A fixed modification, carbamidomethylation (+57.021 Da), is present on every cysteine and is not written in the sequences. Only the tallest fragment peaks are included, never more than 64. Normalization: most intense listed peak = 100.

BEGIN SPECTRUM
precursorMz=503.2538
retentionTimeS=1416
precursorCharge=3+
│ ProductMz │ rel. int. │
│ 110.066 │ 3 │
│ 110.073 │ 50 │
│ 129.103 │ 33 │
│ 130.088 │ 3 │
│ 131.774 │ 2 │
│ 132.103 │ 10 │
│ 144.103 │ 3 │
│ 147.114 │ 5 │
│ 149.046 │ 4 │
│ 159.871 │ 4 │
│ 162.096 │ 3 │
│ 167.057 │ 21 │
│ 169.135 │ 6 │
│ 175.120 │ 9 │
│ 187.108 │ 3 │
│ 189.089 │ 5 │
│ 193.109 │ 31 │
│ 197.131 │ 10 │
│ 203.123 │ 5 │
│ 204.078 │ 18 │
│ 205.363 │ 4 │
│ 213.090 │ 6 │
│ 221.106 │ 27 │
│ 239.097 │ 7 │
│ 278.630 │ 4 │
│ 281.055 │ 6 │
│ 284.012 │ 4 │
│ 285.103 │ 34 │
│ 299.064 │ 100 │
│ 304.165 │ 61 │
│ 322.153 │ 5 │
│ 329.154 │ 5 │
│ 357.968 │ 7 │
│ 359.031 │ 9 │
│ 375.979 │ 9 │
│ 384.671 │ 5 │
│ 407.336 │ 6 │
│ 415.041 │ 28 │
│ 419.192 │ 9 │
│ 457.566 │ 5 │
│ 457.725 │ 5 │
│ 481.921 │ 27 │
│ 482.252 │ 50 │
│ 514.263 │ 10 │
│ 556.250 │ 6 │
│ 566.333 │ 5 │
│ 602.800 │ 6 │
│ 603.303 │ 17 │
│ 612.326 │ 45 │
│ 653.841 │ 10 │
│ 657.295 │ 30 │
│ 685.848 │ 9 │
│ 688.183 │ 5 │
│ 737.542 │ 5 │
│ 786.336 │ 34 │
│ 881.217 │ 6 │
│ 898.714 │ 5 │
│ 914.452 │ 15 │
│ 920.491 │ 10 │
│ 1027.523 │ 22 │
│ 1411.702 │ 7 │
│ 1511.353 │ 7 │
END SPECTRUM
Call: HM[Oxidation]PVLKETHDER
Estimated confidence: near certain, 99%
Modified residues: oxidation on M2 | Elemental formula: C63H102N20O21S | Calculated monoisotopic mass: 1506.7249 Da | Mass error: +9.7 ppm | Organism: Homo sapiens | Order taken from the database: P3-V4
Annotated peaks:
y2 304.165
H immonium 110.073
y10++ 612.326
y6 786.336
b2 285.103
y5 657.295
p-CH4SO+++ 481.921
b2-CH4SO 221.106
y8 1027.523
y7 914.452
y8++ 514.263
y11++ 685.848
y1 175.120
y3 419.192
y4 556.250
b10++ 602.800
y5++ 329.154
y7++ 457.725
y11+++ 457.566
y6-H2O++ 384.671
y4++ 278.630

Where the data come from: The sample under study is from Homo sapiens. Protease for the digest: trypsin. The experiment used HCD for fragmentation.